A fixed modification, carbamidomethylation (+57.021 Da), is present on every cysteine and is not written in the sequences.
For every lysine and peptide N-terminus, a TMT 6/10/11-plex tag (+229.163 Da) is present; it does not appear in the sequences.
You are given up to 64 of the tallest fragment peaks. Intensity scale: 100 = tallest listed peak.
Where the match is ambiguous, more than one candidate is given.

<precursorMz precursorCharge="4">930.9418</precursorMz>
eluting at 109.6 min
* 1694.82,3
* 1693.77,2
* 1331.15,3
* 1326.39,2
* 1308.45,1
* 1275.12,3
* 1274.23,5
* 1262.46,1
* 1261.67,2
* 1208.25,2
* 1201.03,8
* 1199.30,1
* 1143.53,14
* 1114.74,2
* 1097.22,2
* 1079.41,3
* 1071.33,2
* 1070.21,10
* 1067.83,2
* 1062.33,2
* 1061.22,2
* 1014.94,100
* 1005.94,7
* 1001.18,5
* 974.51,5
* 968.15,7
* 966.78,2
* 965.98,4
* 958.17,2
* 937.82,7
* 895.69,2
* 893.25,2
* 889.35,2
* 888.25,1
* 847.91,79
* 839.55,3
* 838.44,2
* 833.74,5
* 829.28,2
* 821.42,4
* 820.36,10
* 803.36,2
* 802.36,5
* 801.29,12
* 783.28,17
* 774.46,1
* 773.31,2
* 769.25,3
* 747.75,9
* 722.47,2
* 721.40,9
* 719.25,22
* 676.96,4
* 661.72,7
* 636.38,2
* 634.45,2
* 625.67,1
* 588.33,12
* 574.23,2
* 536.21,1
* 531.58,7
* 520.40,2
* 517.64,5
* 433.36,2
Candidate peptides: {"CCNHPYLFDGAEPGPPYTTDEHIVSNSGK": "almost certain, 99%"}
Mods: only the fixed ones | Calculated monoisotopic mass: 3719.7390 Da | Precursor error: -0.3 ppm | Bonds covered: 11 of 28 | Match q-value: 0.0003 | Taxon: Homo sapiens | Precursor neutral mass: 3719.738 Da
What each peak is:
634.45 y4
676.96 y17^3
719.25 b9^2
721.40 y5
722.47 y5 isotope
747.75 b10^2
783.28 b4-18 or b11^2
801.29 b4
820.36 y6
821.42 y6 isotope
965.98 y16^2
1014.94 y17^2
1070.21 y18-18^2 or y8
1143.53 y20^2
1201.03 y21^2
1261.67 b20^2
1274.23 y22^2
1693.77 b12
1694.82 b12 isotope

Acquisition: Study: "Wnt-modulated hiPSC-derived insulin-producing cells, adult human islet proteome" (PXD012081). The sample is from Homo sapiens. The study tests whether modulating Wnt signalling (WNT3A, WNT4, WNT5A, WNT5B, WNT5A plus WNT5B, or the tankyrase inhibitor G007-LK) helps hiPSC-derived stage 7 insulin-producing cells mature toward adult human islets. Cells from three hiPSC lines at stages S6, S7 day 7, S7 day 14 and Wnt-modulated S7 cells, together with pooled adult human islets, were compared by TMT 11-plex global proteomics. Each LC-MS run is one basic-pH fraction of a multiplexed pool, so each run holds all conditions. Recorded for this sample: run type: fraction series; material: hiPSC-derived pancreatic endocrine cells and adult pancreatic islets (mixed in TMT pool); extract: basic pH reversed-phase peptide fraction. The digest was prepared with trypsin. These are CID spectra acquired on Orbitrap Fusion. Expect fragment mass errors of up to 0.5 m/z.